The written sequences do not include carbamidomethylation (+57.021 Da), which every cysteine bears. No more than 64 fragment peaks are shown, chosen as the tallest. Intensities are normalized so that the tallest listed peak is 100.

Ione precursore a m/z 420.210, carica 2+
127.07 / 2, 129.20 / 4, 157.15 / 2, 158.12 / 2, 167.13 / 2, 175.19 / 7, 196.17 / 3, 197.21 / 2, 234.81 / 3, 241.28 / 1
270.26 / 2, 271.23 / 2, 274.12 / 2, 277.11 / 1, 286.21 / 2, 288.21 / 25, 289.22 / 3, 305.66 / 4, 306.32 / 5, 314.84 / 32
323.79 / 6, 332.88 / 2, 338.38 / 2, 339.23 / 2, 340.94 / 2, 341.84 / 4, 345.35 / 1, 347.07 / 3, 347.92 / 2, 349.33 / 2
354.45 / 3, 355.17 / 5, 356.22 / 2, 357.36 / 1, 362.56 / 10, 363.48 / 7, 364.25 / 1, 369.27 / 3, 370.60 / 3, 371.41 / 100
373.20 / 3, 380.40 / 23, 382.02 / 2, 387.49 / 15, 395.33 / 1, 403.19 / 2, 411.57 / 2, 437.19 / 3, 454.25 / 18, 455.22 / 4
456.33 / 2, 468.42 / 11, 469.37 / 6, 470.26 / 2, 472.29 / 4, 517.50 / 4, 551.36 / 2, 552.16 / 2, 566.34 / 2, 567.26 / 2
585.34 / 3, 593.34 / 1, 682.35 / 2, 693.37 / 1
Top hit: AKGNT(+79.97)IR
Estimated confidence: 0.35
Next best: something else (0.65)
Neutral mass: 838.405 Da
Marked peaks:
mz,ion
371.41,precursor-H3PO4²⁺
288.21,y2
454.25,b5-H3PO4
175.19,y1
455.22,b5-H3PO4 isotope
566.34,y4-NH3
552.16,b5

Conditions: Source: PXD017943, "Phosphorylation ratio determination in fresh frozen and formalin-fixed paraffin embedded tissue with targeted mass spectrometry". The specimen is from Homo sapiens. Tandem mass spectra were obtained on Orbitrap Fusion Lumos. MS2 resolution: low (0.5 m/z tolerance).